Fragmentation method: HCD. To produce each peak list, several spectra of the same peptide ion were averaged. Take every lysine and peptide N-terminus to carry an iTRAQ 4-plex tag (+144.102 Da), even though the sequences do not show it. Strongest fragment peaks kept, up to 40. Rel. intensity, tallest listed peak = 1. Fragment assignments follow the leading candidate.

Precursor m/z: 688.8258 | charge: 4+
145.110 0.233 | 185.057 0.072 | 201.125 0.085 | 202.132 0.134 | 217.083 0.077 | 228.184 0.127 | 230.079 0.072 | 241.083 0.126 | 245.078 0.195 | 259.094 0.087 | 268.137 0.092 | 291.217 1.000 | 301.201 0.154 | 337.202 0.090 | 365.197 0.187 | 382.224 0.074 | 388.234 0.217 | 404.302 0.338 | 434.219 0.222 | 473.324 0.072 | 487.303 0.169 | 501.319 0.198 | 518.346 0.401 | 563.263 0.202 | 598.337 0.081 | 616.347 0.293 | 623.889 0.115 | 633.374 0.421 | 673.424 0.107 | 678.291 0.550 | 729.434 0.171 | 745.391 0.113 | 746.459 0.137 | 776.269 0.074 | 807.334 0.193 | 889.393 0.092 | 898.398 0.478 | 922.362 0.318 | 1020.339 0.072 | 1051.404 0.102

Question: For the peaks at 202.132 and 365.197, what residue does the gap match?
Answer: Here the gap is 163.065, a match for tyrosine (Y) with its residue mass of 163.063.

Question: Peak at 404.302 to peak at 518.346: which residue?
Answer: The residue matching the gap of 114.044 is asparagine (N), residue mass 114.043.

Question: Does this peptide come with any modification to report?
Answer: Yes, modified as follows: phosphorylation on S3.

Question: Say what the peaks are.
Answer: 291.217 = y1 | 404.302 = y2 | 518.346 = y3 | 633.374 = y4 | 746.459 = y5 | 623.889 = y8^2 | 673.424 = y9^2 | 202.132 = b1 | 365.197 = b2 | 776.269 = b5 | 1020.339 = b7 | 501.319 = y3-NH3 | 616.347 = y4-NH3 | 729.434 = y5-NH3 | 434.219 = b3-H3PO4 | 563.263 = b4-H3PO4 | 678.291 = b5-H3PO4 | 807.334 = b6-H3PO4 | 922.362 = b7-H3PO4 | 1051.404 = b8-H3PO4 | 898.398 = b13-H3PO4^2 | 337.202 = a2 | 217.083 = int(ED-CO) | 230.079 = int(DN) | 241.083 = int(EE-H2O) | 245.078 = int(ED) | 259.094 = int(EE) | 388.234 = int(KD) | 487.303 = int(VKD) | 145.110 = whole tag

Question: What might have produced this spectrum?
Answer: GYS[Phospho]EDEDEEEVKDIIDNLK (very high)

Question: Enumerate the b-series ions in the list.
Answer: b1, b2, b5 and b7.

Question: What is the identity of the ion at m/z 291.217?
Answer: What appears at m/z 291.217 is y1, namely the last residue (K), charge 1+.